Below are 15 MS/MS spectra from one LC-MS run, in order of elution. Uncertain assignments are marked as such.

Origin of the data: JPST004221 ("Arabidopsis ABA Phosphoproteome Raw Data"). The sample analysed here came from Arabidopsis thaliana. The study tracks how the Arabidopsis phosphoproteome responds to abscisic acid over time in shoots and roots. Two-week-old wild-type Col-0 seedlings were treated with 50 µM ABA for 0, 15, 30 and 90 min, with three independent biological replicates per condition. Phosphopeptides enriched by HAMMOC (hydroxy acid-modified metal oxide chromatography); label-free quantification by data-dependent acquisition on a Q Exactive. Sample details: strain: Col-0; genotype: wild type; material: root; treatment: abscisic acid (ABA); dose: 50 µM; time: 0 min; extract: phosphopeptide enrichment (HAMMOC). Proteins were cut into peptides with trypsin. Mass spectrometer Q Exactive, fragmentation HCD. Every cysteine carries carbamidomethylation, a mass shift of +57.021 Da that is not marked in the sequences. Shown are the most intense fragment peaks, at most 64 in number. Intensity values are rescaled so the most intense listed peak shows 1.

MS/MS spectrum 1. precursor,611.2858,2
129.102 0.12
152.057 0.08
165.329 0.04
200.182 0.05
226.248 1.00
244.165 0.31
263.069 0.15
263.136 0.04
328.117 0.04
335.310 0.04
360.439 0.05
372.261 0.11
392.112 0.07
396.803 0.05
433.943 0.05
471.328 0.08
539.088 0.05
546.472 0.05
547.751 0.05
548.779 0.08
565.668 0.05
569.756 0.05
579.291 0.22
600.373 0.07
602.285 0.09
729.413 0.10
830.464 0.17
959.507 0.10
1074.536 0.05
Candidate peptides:
  M[+15.9949]DETEEVKPK (99%)
Explained intensity: 50% | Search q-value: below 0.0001
Fragment matches: y1-H2O 129.10, y2 244.17, b2 263.07, b3-CH4SO 328.12, y3 372.26, b3 392.11, y4 471.33, prec-CH4SO++ 579.29, y5 600.37, prec-H2O++ 602.29, y6 729.41, y7 830.46, y8 959.51, y9 1074.54

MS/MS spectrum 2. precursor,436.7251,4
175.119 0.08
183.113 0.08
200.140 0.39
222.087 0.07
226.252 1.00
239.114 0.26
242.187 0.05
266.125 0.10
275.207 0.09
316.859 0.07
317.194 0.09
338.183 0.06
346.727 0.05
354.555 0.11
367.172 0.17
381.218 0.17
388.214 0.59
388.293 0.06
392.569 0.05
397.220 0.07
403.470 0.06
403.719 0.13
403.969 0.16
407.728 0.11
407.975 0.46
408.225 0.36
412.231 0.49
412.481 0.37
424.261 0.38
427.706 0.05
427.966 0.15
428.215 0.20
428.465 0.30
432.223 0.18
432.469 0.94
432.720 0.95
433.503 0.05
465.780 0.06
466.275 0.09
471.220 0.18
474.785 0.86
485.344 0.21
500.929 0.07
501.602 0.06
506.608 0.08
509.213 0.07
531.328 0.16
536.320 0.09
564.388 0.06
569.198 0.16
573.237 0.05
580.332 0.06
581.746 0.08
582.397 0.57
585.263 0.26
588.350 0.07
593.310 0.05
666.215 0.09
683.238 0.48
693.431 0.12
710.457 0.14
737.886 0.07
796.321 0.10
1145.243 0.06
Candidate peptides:
  KAS[+79.9663]SDNLTHQPPLKK (70%)
  KASS[+79.9663]DNLTHQPPLKK (25%)
Fragment matches for the first candidate: b2-NH3 183.11, b2 200.14, internal-TH 239.11, internal-LK 242.19, internal-HQ 266.13, y2 275.21, y8+++ 316.86, y9+++ 354.56, internal-THQ 367.17, y3 388.29, y10+++ 392.57, prec-H3PO4++++ 412.23, prec-H3PO4++++ isotope 412.48, y7++ 424.26, prec-H2O++++ 432.22, prec-NH3++++ 432.47, prec-NH3++++ isotope 432.72, y8-H2O++ 465.78, y8-NH3++ 466.28, b5-H3PO4 471.22, y8++ 474.79, y4 485.34, b9-NH3++ 509.21, y9++ 531.33, b5 569.20, b10-NH3++ 573.24, b10++ 581.75, y5 582.40, b6-H3PO4 585.26, y10++ 588.35, b6-NH3 666.22, b6 683.24, y6-NH3 693.43, y6 710.46, b7 796.32

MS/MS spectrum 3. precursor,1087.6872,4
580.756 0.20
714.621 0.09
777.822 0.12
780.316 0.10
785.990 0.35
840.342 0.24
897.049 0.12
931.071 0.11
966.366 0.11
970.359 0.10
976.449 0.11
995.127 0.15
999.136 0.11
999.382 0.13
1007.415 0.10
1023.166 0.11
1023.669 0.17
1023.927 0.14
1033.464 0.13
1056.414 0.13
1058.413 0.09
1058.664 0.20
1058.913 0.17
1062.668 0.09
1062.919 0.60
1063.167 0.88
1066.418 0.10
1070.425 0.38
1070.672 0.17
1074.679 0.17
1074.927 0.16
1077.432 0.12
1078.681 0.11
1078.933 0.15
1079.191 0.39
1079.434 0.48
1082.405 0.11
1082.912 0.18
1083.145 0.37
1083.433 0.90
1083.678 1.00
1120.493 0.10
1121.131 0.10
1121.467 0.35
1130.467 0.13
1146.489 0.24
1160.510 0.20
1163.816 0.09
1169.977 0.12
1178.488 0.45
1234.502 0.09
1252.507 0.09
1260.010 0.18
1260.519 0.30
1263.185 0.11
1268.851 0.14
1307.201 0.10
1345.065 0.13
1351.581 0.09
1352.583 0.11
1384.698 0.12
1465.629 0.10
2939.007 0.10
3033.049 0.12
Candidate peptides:
  EEGNNSNNQNNDNNTGIYPHM[+15.9949]NEEHNSGSSGGSNNNLDSR (90%)
Explained intensity: 42% | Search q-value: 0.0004
Fragment matches: y22+++ 785.99, y23+++ 840.34, y25+++ 897.05, b9-NH3 970.36, y9 976.45, y38++++ 1023.17, y10 1033.46, prec-NH3++++ 1083.43, prec-NH3++++ isotope 1083.68, y11 1120.49, y31+++ 1121.13, y31+++ isotope 1121.47, y22-CH4SO++ 1146.49, y32+++ 1163.82, y22-NH3++ 1169.98, y22++ 1178.49, y23++ 1260.01, y23++ isotope 1260.52, y35+++ 1268.85, y25++ 1345.07, y14 1351.58, y14 isotope 1352.58, y15 1465.63

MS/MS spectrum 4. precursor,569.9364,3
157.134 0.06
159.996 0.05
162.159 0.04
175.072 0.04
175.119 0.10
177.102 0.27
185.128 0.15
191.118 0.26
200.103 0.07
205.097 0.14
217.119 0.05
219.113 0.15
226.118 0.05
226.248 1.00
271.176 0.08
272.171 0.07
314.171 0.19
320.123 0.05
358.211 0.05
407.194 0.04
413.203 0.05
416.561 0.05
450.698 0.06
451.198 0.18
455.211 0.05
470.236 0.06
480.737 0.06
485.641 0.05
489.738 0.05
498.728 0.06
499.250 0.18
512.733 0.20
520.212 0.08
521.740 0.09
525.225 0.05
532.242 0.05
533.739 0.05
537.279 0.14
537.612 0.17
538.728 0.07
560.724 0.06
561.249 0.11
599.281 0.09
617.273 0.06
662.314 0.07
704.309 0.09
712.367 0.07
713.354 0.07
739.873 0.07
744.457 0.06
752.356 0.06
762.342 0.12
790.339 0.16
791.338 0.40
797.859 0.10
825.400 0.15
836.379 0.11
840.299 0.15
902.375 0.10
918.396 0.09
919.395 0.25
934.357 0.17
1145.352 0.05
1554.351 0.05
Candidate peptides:
  IAIKSSNS[+79.9663]DLEADHK (40%)
  IAIKS[+79.9663]SNSDLEADHK (25%)
  IAIKSS[+79.9663]NSDLEADHK (20%)
Fragment matches for the first candidate: a2 157.13, b2 185.13, y3++ 200.10, y4 470.24, b9++ 498.73, y14+++ 532.24, prec-H3PO4+++ 537.28, prec-H3PO4+++ isotope 537.61, y5 599.28, b13-NH3++ 704.31, y6 712.37, y13-H3PO4++ 713.35, y13++ 762.34, y14++ 797.86

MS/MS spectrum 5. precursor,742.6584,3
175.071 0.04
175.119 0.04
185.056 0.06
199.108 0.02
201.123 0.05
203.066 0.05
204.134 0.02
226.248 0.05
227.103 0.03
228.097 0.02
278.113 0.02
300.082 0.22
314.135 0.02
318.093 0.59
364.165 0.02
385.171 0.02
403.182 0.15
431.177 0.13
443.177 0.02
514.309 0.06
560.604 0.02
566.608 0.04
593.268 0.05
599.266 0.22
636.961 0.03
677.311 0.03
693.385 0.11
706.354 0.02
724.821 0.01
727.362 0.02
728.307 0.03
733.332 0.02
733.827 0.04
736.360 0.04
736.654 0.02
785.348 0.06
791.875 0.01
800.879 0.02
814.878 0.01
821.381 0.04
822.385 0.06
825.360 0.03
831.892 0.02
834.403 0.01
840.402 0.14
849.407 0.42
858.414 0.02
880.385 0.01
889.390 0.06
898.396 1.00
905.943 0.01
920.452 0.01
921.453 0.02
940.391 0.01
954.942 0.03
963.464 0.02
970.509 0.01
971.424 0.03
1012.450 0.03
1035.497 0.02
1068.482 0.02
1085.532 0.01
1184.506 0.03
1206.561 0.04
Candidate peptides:
  DSDIPESEGIDKDGSS[+79.9663]PNKR (80%)
  DSDIPESEGIDKDGS[+79.9663]SPNKR (15%)
Taxon: Arabidopsis thaliana
Fragment matches for the first candidate: a2 175.07, y1 175.12, b2-H2O 185.06, internal-PE-CO 199.11, b2 203.07, internal-PE 227.10, b3-H2O 300.08, internal-PES 314.14, b3 318.09, a4 403.18, b4 431.18, internal-PESE 443.18, y4 514.31, y17+++ 636.96, y12++ 677.31, y14-H3PO4++ 736.36, prec-H2O+++ 736.65, y14++ 785.35, y15-H3PO4++ 800.88, y7 825.36, y16-H3PO4++ 849.41, y16-H2O++ 889.39, y16++ 898.40, y17-H3PO4++ 905.94, y8 940.39, y17++ 954.94, y18-H3PO4++ 963.46, y9-H3PO4 970.51, y18++ 1012.45, y9 1068.48, y10-H3PO4 1085.53
Likely co-fragmented peptide: YNGNNVDLGTACGK, charge 2, m/z 741.84; its peaks: y2 204.13, b2 278.11, y3 364.17, y6 593.27, y7 706.35, y8 821.38, y9 920.45

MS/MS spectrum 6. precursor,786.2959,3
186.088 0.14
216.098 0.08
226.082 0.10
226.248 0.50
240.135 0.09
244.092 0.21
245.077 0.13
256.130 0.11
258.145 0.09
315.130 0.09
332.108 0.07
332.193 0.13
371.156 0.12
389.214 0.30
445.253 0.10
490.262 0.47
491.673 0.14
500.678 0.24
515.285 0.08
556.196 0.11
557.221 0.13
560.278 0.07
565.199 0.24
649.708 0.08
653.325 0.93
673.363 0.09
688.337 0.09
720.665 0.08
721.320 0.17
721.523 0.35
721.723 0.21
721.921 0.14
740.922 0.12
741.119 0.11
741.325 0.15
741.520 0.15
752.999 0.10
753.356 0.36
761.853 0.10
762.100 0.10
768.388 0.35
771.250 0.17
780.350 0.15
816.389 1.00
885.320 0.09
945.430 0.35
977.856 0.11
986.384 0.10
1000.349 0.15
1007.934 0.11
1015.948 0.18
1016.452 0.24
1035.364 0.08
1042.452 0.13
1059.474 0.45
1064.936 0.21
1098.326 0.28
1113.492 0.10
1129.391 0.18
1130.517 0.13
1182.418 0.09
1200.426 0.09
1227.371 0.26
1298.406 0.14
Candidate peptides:
  SPADGEGS[+79.9663]DSDEANEYYTGGQK (60%)
  SPADGEGSDS[+79.9663]DEANEYYTGGQK (40%)
Fragment matches for the first candidate: internal-AN 186.09, internal-TGG 216.10, internal-NE-H2O 226.08, internal-NE 244.09, internal-DE 245.08, b3 256.13, y2-NH3 258.15, internal-EAN 315.13, internal-SDE 332.11, y3 332.19, b4 371.16, y4 389.21, y5 490.26, b6 557.22, y6 653.33, y7 816.39, b10-H3PO4 885.32, y8 945.43, b11-H3PO4 1000.35, y9-NH3 1042.45, y9 1059.47, b11 1098.33, y10-NH3 1113.49, b12-H3PO4 1129.39, y10 1130.52, b13-H3PO4 1200.43, b12 1227.37, b13 1298.41

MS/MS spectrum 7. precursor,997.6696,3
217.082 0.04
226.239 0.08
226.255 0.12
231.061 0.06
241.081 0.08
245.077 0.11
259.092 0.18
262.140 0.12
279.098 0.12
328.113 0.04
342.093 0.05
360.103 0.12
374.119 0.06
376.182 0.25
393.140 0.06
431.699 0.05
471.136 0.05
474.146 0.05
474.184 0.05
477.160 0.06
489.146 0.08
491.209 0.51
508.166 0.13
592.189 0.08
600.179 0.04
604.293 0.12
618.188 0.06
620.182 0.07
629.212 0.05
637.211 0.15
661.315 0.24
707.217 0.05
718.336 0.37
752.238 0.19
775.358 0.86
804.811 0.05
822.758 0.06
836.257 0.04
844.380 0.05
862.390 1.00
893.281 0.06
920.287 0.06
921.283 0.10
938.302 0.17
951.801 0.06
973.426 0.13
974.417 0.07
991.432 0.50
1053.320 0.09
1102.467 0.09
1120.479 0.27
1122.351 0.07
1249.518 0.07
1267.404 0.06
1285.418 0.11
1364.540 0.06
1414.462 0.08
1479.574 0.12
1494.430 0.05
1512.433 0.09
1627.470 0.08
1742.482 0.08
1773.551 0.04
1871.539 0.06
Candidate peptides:
  YDNDEDGEDS[+79.9663]YEDDEEESGGGIDNDK (99%)
Explained intensity: 88% | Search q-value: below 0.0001
Fragment matches: internal-ES 217.08, internal-DD 231.06, internal-EE-H2O 241.08, internal-DE 245.08, internal-EE 259.09, y2 262.14, b2 279.10, internal-DED-H2O 342.09, internal-DED 360.10, internal-DEE 374.12, y3 376.18, b3 393.14, y9++ 431.70, internal-DNDE 474.15, y4-NH3 474.18, internal-EDDE 489.15, y4 491.21, b4 508.17, y5 604.29, b5-NH3 620.18, b5 637.21, y6 661.32, y7 718.34, b6 752.24, y8 775.36, y15++ 804.81, y9-H2O 844.38, y9 862.39, b8-H2O 920.29, b8-NH3 921.28, b8 938.30, y10-H2O 973.43, y10 991.43, b9 1053.32, y11-H2O 1102.47, y11 1120.48, b10-H3PO4 1122.35, y12 1249.52, b11-H3PO4 1285.42, y13 1364.54, y25++ 1414.46, y14 1479.57, b12-H2O 1494.43, b12 1512.43, b13 1627.47, b14 1742.48, b15-H3PO4 1773.55, b15 1871.54

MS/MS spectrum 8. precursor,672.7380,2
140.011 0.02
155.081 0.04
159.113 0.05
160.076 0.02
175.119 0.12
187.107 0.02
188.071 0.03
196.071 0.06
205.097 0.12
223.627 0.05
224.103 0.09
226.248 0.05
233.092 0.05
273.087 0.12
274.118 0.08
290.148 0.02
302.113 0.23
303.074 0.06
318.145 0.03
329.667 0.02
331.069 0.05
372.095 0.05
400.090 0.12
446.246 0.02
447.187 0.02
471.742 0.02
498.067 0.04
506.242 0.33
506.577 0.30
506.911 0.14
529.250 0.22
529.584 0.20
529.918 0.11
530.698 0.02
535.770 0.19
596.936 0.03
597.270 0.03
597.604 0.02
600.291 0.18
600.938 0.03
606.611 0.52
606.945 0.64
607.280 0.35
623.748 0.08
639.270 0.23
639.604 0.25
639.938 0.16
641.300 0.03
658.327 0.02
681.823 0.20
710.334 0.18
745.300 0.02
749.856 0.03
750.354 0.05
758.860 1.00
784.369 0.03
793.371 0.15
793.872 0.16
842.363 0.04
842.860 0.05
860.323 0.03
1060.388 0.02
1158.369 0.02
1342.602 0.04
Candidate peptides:
  SVS[+79.9663]MDSCFM[+15.9949]GK (90%)
Explained intensity: 3% | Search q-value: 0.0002
Fragment matches: a2 159.11, b2 187.11, y9-H3PO4++ 530.70, prec-H3PO4++ 623.75, y6 745.30, y7 860.32, y9-H3PO4 1060.39, y9 1158.37

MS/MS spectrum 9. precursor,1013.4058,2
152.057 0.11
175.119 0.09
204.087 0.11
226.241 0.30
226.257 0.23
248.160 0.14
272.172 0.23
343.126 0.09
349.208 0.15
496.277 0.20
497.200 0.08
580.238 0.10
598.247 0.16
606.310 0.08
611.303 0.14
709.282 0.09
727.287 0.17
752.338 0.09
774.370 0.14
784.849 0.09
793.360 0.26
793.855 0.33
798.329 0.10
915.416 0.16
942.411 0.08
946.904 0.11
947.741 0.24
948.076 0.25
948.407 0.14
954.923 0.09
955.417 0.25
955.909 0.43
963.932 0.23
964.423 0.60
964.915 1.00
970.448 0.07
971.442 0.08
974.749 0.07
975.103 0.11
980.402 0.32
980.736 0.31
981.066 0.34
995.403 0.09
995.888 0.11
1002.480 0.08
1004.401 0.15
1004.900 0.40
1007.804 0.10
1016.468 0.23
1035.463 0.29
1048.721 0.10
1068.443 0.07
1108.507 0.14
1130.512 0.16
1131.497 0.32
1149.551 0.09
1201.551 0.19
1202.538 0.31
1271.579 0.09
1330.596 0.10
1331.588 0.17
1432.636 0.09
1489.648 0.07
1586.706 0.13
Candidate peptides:
  GSES[+79.9663]PGTEANGNAYDFTTK (95%)
Explained intensity: 33%
Fragment matches: y2 248.16, b4-H3PO4 343.13, y3 349.21, y4 496.28, b6-H3PO4 497.20, b7-H3PO4 598.25, y5 611.30, b8-H3PO4 727.29, y6 774.37, y15-NH3++ 784.85, y15++ 793.36, y15++ isotope 793.86, b9-H3PO4 798.33, prec-H3PO4++ 964.42, prec-H2O++ 1004.40, prec-NH3++ 1004.90, y9 1016.47, y10 1130.51, y11 1201.55, y12 1330.60

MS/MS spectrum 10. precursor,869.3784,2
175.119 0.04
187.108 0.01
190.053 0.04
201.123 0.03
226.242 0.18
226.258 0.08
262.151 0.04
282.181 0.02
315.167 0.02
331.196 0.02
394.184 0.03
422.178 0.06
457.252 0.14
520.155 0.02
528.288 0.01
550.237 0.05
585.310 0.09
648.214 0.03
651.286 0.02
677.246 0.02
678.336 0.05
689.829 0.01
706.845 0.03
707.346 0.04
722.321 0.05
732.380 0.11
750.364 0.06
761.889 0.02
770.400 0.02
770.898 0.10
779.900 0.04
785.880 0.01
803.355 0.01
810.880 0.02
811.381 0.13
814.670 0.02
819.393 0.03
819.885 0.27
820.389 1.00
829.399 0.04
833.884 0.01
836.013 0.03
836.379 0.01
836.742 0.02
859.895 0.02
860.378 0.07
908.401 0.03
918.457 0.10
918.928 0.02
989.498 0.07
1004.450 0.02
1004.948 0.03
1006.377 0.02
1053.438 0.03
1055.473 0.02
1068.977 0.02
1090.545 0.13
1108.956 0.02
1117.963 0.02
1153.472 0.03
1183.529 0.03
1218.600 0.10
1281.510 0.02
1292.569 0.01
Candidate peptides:
  S[+79.9663]ASGHQTAWFGAPGQR (99%)
Explained intensity: 62% | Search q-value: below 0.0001
Fragment matches: y1 175.12, b5-H3PO4 422.18, y4 457.25, b5 520.16, y5 528.29, b6-H3PO4 550.24, y6 585.31, b6 648.21, b7-H3PO4 651.29, y12++ 678.34, y13++ 706.85, y13++ isotope 707.35, b8-H3PO4 722.32, y7 732.38, y14++ 750.36, y15++ 785.88, prec-H3PO4++ 820.39, prec-H2O++ 860.38, b9-H3PO4 908.40, y8 918.46, y9 989.50, b9 1006.38, b10-H3PO4 1055.47, y10 1090.55, b12-H3PO4 1183.53, y11 1218.60, b12 1281.51

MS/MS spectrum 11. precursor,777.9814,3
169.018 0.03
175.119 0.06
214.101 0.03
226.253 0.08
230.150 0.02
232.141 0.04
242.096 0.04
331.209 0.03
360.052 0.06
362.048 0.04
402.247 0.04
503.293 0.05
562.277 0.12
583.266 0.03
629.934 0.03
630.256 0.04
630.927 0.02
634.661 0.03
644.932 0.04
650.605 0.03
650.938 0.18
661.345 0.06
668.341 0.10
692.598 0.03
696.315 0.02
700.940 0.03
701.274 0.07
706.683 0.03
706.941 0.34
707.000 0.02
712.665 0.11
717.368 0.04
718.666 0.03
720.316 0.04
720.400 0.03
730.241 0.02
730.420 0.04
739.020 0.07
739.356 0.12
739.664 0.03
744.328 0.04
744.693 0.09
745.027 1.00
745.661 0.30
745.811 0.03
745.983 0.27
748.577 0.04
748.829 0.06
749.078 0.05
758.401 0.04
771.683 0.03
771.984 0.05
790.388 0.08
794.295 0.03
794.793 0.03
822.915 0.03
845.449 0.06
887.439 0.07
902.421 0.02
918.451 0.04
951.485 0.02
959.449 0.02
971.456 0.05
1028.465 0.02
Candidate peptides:
  RSEWSVPEHS[+79.9663]GS[+79.9663]IEETGER (90%)
Explained intensity: 8% | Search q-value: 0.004
Fragment matches: y1 175.12, b12-H3PO4++ 701.27, y6 720.32, prec-H2O+++ 771.98, y13++ 794.30, y13++ isotope 794.79, y8-H3PO4 902.42, y9-H3PO4 959.45, b8 971.46

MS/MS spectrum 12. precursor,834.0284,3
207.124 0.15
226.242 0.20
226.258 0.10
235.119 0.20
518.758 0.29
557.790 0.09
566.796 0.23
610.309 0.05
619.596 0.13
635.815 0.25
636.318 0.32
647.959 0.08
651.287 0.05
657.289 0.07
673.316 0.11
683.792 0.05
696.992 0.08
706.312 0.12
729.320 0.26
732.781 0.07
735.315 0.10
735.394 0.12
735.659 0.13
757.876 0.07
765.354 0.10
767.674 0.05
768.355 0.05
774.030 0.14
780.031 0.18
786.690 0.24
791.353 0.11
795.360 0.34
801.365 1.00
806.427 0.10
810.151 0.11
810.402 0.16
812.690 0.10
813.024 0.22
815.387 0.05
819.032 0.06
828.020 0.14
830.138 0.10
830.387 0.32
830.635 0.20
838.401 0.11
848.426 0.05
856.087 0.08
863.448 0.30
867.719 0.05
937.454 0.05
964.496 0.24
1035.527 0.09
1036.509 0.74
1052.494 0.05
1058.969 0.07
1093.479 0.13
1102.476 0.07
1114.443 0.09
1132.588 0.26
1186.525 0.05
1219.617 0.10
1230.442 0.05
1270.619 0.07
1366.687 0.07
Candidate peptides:
  [-17.0265]-QTTS[+79.9663]M[+15.9949]DKDMIPHPTSGSTLSMR (35%)
  [-17.0265]-QT[+79.9663]TSM[+15.9949]DKDMIPHPTSGSTLSMR (15%)
  [-17.0265]-QTT[+79.9663]SM[+15.9949]DKDMIPHPTSGSTLSMR (10%)
Fragment matches for the first candidate: y10++ 518.76, y12++ 635.82, y12++ isotope 636.32, b12-H3PO4++ 683.79, b12++ 732.78, y14++ 757.88, prec-H3PO4+++ 801.37, prec-CH4SO+++ 812.69, prec-CH4SO+++ isotope 813.02, y15++ 815.39, prec-H2O+++ 828.02, y8 838.40, y10 1036.51, b10 1230.44, y12 1270.62, y13-NH3 1366.69

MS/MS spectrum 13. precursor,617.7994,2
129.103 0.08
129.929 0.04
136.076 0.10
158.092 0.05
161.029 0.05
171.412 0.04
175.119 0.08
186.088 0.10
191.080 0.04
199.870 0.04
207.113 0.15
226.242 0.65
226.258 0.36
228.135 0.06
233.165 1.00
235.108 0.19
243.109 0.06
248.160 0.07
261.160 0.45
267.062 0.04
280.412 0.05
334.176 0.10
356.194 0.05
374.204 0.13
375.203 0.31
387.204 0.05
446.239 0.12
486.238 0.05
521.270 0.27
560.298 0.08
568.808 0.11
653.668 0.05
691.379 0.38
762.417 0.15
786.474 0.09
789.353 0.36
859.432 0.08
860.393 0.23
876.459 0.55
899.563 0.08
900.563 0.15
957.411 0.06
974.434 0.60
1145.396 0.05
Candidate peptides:
  FLNAGIFGS[+79.9663]TK (90%)
  FLNAGIFGST[+79.9663]K (5%)
Explained intensity: 67% | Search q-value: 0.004 | Taxon: Arabidopsis thaliana
Fragment matches for the first candidate: y1-H2O 129.10, internal-NA-CO 158.09, internal-NA 186.09, internal-LN 228.14, a2 233.17, internal-NAG 243.11, y2 248.16, b2 261.16, internal-LNAG 356.19, y4-H3PO4 374.20, b3 375.20, b4 446.24, b5-NH3 486.24, y5-H3PO4 521.27, prec-H3PO4++ 568.81, y7-H3PO4 691.38, y8-H3PO4 762.42, y7 789.35, y8 860.39, y9-H3PO4 876.46, y9-NH3 957.41, y9 974.43

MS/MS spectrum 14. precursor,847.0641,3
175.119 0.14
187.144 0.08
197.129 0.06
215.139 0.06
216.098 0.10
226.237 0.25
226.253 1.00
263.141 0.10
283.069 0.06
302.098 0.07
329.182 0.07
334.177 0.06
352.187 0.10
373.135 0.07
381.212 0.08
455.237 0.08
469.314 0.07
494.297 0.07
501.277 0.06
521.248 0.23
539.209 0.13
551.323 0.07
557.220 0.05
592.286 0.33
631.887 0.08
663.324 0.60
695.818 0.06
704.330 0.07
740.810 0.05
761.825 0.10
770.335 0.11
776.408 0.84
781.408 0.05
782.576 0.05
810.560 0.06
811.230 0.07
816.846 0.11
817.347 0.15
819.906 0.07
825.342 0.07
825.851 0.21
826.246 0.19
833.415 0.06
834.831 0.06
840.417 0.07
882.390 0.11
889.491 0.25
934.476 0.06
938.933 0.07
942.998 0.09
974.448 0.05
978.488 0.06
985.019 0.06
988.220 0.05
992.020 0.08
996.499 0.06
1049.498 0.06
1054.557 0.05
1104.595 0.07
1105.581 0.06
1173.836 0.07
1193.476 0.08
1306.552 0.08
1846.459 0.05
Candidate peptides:
  DGEATT[+79.9663]PPKTDIESQILAAMQSR (80%)
  DGEAT[+79.9663]TPPKTDIESQILAAMQSR (15%)
Fragment matches for the first candidate: y1 175.12, internal-SQ 216.10, internal-TT[+79.9663] 283.07, b3 302.10, internal-SQI 329.18, b4 373.14, y4 521.25, b6-H3PO4 557.22, y5 592.29, y6 663.32, b14++ 761.83, y7 776.41, b15-H2O++ 816.85, b15-H2O++ isotope 817.35, b15++ 825.85, b16++ 882.39, y8 889.49, y17-NH3++ 934.48, b17++ 938.93, y17++ 943.00, b18++ 974.45, y10 1104.60, b11 1193.48, b12 1306.55

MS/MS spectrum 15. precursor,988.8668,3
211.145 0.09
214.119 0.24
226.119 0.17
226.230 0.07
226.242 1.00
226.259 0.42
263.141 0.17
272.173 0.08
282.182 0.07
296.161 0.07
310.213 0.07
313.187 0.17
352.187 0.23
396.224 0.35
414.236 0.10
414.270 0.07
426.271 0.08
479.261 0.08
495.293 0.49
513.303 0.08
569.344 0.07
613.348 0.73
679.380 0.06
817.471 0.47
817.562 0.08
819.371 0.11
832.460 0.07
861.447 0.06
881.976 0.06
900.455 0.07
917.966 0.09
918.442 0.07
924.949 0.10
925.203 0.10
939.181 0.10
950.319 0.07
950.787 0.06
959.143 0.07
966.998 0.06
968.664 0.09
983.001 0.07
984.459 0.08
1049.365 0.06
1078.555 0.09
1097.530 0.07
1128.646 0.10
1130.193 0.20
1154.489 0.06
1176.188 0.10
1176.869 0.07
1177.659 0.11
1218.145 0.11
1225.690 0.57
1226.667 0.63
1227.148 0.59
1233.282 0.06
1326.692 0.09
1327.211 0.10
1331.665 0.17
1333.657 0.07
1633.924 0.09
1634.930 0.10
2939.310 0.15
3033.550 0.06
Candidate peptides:
  NVVTVPTVKS[+79.9663]PEPPTLPPTVSAIAQSVR (85%)
  NVVTVPT[+79.9663]VKSPEPPTLPPTVSAIAQSVR (5%)
Explained intensity: 41%
Fragment matches for the first candidate: internal-LP 211.15, b2 214.12, b3-NH3 296.16, b3 313.19, b4-H2O 396.22, b4 414.24, internal-PTVK 426.27, b5-H2O 495.29, b5 513.30, y12++ 613.35, y16++ 817.47, b16-H2O++ 861.45, y17++ 881.98, y11 1128.65, y23-H3PO4++ 1177.66, y23-NH3++ 1218.15, y12 1225.69, y25++ 1326.69, b12 1331.67, y16 1633.92, y16 isotope 1634.93